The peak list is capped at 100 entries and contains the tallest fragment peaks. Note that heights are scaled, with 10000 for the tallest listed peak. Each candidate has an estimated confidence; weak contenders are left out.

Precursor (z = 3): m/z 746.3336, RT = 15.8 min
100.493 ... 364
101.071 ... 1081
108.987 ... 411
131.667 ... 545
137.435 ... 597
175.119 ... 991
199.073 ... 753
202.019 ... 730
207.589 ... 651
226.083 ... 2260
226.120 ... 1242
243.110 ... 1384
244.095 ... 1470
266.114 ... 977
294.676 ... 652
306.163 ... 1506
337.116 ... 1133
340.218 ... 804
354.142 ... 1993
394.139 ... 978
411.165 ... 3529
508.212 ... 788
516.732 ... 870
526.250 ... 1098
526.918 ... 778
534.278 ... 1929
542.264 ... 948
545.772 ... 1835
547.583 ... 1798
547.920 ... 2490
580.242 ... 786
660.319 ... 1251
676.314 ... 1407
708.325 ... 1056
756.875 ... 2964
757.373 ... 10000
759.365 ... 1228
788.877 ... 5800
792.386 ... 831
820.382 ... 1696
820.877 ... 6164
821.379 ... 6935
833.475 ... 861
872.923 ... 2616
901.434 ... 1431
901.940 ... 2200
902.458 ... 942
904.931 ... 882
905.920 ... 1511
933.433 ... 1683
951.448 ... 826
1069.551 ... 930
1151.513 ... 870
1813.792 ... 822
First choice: ENQGPAPQGM(ox)IM(ox)GHPPQEMR
Estimated probability: 99%
PTMs: oxidation on M10 and oxidation on M12
Formula: C91H145N29O31S3
Calculated monoisotopic mass: 2235.9823 Da
Precursor error: -1.5 ppm
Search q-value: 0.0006
Source protein: pre-mRNA 3' end processing protein WDR33 (WDR33, Q9C0J8)
Location: 792-811
Peak identities: 175.119 y1+ | 306.163 y2+ | 660.319 y5+ | 757.373 y6+ | 951.448 y8+ | 708.325 y12++ | 820.877 y14++ | 904.931 y16++ | 933.433 y17++ | 244.095 b2+ | 788.877 y14-CH4SO++ | 872.923 y16-CH4SO++ | 901.434 y17-CH4SO++ | 226.083 b2-H2O+ | 354.142 b3-H2O+ | 411.165 b4-H2O+ | 508.212 b5-H2O+ | 580.242 b6-NH3+ | 676.314 b7-H2O+ | 226.120 internal GPA | 101.071 imm(Q) | 821.379 y14++ M+1 | 901.940 y17-CH4SO++ M+1

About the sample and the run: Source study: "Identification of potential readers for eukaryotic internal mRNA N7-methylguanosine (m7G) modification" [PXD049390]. The sample is from Homo sapiens. Conditions of this sample: strain: HepG2; material: cell lysate; extract: biotinylated RNA probe streptavidin pull-down; fraction: gel band 02. Enzymatic digestion was performed using trypsin. Note that the instrument was Orbitrap Fusion Lumos.